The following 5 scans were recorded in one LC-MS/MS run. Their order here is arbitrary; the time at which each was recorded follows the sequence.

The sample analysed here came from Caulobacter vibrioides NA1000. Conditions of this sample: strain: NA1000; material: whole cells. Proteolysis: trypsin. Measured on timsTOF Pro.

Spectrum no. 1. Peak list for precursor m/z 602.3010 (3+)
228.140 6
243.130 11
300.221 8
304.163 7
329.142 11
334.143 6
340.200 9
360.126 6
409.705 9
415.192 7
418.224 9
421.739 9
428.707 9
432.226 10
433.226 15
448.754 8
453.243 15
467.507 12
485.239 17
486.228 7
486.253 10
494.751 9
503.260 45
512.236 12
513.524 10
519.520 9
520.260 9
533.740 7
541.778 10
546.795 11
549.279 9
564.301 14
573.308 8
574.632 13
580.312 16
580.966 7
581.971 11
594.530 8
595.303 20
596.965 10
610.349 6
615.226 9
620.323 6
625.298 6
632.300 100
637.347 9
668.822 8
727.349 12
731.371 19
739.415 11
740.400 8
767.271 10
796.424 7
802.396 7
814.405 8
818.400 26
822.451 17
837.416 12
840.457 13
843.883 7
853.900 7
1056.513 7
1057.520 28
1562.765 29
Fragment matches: 304.163 = y2, 432.226 = y3, 503.260 = y4, 632.300 = y5, 731.371 = y6, 818.400 = y7, 409.705 = y7++, 533.740 = y9++, 1562.765 = y14, 243.130 = b2, 739.415 = b7, 840.457 = b8, 415.192 = y3-NH3, 485.239 = y4-H2O, 486.228 = y4-NH3, 837.416 = y15-H2O++, 453.243 = b4-NH3, 822.451 = b8-H2O, 1056.513 = b10-H2O, 580.966 = precursor-CH4SO+++, 334.143 = internal M[+15.9949]SV
Assignment: LEARPTATM[+15.9949]SVEAQER - 99%
RT (min): 19.5

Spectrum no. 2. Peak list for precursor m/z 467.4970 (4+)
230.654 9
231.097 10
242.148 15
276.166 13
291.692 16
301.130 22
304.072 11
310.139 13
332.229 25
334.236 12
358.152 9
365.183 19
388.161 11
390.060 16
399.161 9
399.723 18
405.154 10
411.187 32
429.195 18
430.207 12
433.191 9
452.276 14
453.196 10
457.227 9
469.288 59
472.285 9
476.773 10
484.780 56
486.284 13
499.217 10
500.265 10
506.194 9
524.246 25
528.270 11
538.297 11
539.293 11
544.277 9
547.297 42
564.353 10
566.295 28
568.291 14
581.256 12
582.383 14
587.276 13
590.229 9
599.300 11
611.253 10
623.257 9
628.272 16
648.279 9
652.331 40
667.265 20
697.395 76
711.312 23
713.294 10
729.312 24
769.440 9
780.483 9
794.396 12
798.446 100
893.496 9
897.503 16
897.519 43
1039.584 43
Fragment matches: 332.229 = y3, 469.288 = y4, 582.383 = y5, 291.692 = y5++, 697.395 = y6, 798.446 = y7, 399.723 = y7++, 897.519 = y8, 484.780 = y9++, 1039.584 = y10, 301.130 = b2, 628.272 = b5, 729.312 = b6, 611.253 = b5-NH3, 711.312 = b6-H2O, 231.097 = internal TE, 242.148 = internal VAA, 429.195 = internal PTET, 528.270 = internal PTETV, 599.300 = internal PTETVA
Assignment: WNPTETVAAVTDLHGKK - 99%
RT (min): 36.0

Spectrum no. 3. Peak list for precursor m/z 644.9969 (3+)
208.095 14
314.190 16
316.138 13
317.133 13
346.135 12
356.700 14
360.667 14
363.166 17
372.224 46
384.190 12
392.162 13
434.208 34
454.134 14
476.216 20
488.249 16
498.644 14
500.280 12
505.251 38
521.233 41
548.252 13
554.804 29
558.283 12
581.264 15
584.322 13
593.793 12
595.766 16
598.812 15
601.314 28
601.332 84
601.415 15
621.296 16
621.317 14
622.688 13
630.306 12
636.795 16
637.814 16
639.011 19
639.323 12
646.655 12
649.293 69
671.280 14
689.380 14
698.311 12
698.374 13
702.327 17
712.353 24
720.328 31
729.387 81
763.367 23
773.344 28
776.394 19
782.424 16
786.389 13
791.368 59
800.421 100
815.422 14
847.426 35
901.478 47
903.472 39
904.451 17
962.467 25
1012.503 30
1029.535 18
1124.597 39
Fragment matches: 372.224 = y4, 500.280 = y5, 601.332 = y6, 729.387 = y7, 800.421 = y8, 901.478 = y9, 1029.535 = y10, 621.317 = y18+++, 521.233 = b5, 649.293 = b6, 720.328 = b7, 791.368 = b8, 904.451 = b9, 712.353 = y7-NH3, 782.424 = y8-H2O, 1012.503 = y10-NH3, 1124.597 = y11-H2O, 598.812 = y12-NH3++, 698.374 = y14-NH3++, 815.422 = y16-NH3++, 702.327 = b7-H2O, 773.344 = b8-H2O, 621.296 = a6, 763.367 = a8, 639.323 = precursor-NH3+++, 363.166 = internal QAY, 384.190 = internal TQGP
Assignment: ASQAYQAALQTAQTQGPAK - 99%
RT (min): 28.1

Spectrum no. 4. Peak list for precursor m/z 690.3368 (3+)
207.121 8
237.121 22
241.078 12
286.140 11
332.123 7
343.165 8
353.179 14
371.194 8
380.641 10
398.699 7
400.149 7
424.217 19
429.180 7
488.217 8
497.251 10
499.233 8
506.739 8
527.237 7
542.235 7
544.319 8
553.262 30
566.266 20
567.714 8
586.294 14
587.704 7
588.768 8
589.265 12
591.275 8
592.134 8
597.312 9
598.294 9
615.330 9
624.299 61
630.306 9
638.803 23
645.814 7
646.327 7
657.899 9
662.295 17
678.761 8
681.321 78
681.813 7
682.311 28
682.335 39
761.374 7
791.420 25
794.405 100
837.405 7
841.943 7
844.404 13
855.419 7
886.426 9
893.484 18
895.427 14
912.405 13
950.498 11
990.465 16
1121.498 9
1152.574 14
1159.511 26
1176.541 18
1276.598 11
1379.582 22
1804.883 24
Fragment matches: 424.217 = y3, 553.262 = y4, 624.299 = y5, 681.321 = y6, 794.405 = y7, 893.484 = y8, 950.498 = y9, 1804.883 = y16, 499.233 = b4, 662.295 = b5, 761.374 = b6, 990.465 = b8, 1176.541 = b10, 588.768 = b10++, 645.814 = y12-H2O++, 844.404 = b7-H2O, 1159.511 = b10-NH3, 237.121 = a2, 286.140 = internal EGV, 371.194 = internal LGAE, 497.251 = internal PHYV, 589.265 = b10++ isotope
Assignment: TYPHYVTQEGVLGAEYNK - 99%
RT (min): 31.2

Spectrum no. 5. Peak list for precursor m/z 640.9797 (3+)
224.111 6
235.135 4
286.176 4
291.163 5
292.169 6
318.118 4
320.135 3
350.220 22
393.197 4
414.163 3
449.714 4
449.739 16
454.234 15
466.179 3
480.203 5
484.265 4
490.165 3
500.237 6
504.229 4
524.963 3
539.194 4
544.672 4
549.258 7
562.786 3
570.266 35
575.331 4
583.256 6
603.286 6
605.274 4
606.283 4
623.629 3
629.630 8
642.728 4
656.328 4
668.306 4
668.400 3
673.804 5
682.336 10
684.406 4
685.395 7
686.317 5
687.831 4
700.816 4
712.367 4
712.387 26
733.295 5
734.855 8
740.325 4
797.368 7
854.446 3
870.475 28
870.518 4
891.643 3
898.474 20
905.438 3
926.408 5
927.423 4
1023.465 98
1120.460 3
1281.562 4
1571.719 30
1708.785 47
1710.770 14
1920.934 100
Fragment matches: 291.163 = y3, 454.234 = y4, 682.336 = y6, 797.368 = y7, 926.408 = y8, 1023.465 = y9, 605.274 = y10++, 673.804 = y11++, 1571.719 = y13, 1708.785 = y14, 570.266 = y14+++, 603.286 = y15+++, 350.220 = b3, 575.331 = b5, 712.387 = b6, 898.474 = b7, 449.739 = b7++, 562.786 = b9++, 870.475 = a7, 1920.934 = precursor, 500.237 = internal HPQH, 549.258 = internal PQHW
Assignment: IVHPQHWPEDLDYSGK - 99%
RT (min): 30.5